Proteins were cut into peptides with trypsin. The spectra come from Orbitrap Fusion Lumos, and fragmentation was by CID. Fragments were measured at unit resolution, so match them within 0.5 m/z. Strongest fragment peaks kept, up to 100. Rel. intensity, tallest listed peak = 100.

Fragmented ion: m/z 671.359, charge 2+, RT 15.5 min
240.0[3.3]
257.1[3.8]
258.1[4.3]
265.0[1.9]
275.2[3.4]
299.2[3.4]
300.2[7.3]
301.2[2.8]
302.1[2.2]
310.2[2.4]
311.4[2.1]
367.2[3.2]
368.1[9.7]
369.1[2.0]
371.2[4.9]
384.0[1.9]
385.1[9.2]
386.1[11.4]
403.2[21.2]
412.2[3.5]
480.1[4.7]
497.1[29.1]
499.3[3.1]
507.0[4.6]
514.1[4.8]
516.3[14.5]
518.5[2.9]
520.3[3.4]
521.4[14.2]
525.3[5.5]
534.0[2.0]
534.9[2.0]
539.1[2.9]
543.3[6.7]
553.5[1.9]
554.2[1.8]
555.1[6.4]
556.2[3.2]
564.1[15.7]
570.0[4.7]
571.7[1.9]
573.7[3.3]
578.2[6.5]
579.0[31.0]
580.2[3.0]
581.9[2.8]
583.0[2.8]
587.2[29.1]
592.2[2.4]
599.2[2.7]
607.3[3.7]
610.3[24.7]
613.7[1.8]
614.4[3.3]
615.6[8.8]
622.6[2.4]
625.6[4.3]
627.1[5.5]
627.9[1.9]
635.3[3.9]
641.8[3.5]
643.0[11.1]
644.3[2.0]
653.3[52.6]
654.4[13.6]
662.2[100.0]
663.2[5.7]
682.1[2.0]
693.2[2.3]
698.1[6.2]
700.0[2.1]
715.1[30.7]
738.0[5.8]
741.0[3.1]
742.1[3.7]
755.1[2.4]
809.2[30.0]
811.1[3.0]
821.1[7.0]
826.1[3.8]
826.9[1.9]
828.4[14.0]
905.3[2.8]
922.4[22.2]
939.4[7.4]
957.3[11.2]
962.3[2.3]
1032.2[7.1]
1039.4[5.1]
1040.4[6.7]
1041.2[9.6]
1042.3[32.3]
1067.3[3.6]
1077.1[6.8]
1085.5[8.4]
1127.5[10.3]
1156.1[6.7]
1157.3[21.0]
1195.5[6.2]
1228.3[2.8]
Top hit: QQQELQALQQK, 0.99
Formula: C56H96N18O20
Monoisotopic mass: 1340.7048 Da
Bond coverage: 8 of 10
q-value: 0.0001
Observed mass: 1340.703 Da
Residues whose order the peaks leave open: Q10-K11
Identified fragments:
m/z 240.0: b2-17
m/z 258.1: y2-17
m/z 275.2: y2
m/z 367.2: b3-18
m/z 368.1: b3-17
m/z 369.1: b3-17 isotope
m/z 385.1: b3
m/z 386.1: y3-17
m/z 403.2: y3
m/z 497.1: b4-17
m/z 514.1: b4
m/z 516.3: y4
m/z 587.2: y5
m/z 610.3: b5-17
m/z 662.2: prec-18^2
m/z 715.1: y6
m/z 809.2: b7-17
m/z 828.4: y7
m/z 922.4: b8-17
m/z 957.3: y8
m/z 1085.5: y9